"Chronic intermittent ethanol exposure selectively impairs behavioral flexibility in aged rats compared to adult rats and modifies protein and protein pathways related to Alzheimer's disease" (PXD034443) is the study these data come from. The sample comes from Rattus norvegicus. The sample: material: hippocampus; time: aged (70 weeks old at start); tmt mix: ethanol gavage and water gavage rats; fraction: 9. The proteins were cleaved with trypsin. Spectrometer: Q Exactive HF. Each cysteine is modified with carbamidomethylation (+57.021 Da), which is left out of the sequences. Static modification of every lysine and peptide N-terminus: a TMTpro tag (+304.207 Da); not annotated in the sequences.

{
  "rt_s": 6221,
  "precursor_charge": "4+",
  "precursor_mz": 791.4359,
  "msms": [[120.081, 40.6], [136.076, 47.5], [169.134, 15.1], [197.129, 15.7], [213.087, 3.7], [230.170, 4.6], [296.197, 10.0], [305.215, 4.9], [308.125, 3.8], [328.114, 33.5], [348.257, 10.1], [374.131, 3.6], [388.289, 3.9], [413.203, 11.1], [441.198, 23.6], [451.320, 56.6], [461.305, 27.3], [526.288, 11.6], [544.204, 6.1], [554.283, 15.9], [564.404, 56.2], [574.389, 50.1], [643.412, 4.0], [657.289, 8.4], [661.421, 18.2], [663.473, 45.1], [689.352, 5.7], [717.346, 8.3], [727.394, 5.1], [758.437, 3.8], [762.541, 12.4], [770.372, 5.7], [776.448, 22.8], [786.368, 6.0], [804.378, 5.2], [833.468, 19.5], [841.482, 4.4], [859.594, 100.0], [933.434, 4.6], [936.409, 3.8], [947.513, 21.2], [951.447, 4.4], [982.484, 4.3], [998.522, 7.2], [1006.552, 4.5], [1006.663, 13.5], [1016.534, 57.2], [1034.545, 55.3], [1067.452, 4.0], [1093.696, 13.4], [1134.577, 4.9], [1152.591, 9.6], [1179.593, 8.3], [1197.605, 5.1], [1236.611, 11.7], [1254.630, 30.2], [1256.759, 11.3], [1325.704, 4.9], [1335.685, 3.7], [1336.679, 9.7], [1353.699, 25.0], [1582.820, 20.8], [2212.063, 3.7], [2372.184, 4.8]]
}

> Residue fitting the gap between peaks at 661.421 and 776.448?
It works out to 115.027, which fits aspartate (D) (residue mass 115.027).

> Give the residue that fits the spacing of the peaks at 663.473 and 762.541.
The gap equals 99.068 and corresponds to valine (V), which has a residue mass of 99.068.

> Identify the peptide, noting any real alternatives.
GVISDGNSYGVPDDLLYSFPVVIK (prob. 99%)

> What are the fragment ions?
120.081: F immonium, 136.076: Y immonium, 169.134: internal VP-CO, 197.129: internal VP, 213.087: internal PD, 296.197: internal PVV, 305.215: intact tag, 308.125: internal SYG, 328.114: internal PDD, 374.131: internal SDGN, 441.198: internal PDDL, 451.320: y1, 461.305: b2, 554.283: internal PDDLL, 564.404: y2, 574.389: b3, 643.412: b4-H2O, 661.421: b4, 663.473: y3, 717.346: internal PDDLLY, 758.437: b5-H2O, 762.541: y4, 776.448: b5, 833.468: b6, 859.594: y5, 947.513: b7, 1006.552: a8, 1006.663: y6, 1016.534: b8-H2O, 1034.545: b8, 1093.696: y7, 1179.593: b9-H2O, 1197.605: b9, 1236.611: b10-H2O, 1254.630: b10, 1256.759: y8, 1325.704: a11, 1335.685: b11-H2O, 1336.679: b11-NH3, 1353.699: b11

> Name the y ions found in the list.
y1, y2, y3, y4, y5, y6, y7 and y8.

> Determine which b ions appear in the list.
b2, b3, b4, b5, b6, b7, b8, b9, b10 and b11.

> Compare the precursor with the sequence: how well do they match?
The calculated m/z equals 791.4359; accordingly, the error equals 0.0 ppm.

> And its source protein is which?
Malate dehydrogenase, cytoplasmic (Mdh1, O88989), residues 270 to 293.